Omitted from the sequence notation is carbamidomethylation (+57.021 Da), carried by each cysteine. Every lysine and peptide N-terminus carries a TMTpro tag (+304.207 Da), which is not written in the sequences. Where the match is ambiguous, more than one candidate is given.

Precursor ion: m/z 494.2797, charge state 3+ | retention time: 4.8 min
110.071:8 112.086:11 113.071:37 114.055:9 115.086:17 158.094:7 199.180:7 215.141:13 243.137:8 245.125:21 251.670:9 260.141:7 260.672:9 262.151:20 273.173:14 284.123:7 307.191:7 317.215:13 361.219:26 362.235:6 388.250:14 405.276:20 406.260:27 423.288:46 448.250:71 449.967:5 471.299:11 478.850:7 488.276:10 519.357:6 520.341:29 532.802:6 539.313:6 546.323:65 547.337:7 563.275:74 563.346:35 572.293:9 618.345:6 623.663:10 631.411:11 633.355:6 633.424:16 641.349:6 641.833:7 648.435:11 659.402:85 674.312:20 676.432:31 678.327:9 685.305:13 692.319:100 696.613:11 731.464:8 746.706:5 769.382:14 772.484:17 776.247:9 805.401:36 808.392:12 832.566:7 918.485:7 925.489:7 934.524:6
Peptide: TR[Deamidated]LLEDSVSR
Confidence: highly likely, 90%
Elemental formula: C56[13C]7H110N16[15N]2O22 | Mass error: -3.0 ppm | Explained intensity: 59% | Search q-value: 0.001 | Order not shown by the fragments: S9-R10
Fragment assignments: y2 (262.151), y3 (361.219), y4 (448.250), y5 (563.275), y6 (692.319), y7 (805.401), y8 (918.485), b1 (406.260), b2 (563.346), b3 (676.432), y1-17 (158.094), y2-17 (245.125), y6-18 (674.312), b2-17 (546.323), b2-18^2 (273.173), b3-17 (659.402), b4-17 (772.484), a3 (648.435), precursor-18^3 (488.276), Imm-R-17 (112.086)

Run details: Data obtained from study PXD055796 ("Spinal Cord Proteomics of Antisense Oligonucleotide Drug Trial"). This one is from Homo sapiens. Sample conditions: run type: fraction series; material: spinal cord tissue; extract: high-pH reversed-phase peptide fraction; fraction: 60. The digest was prepared with trypsin. Acquisition details: instrument Orbitrap Astral, fragmentation HCD.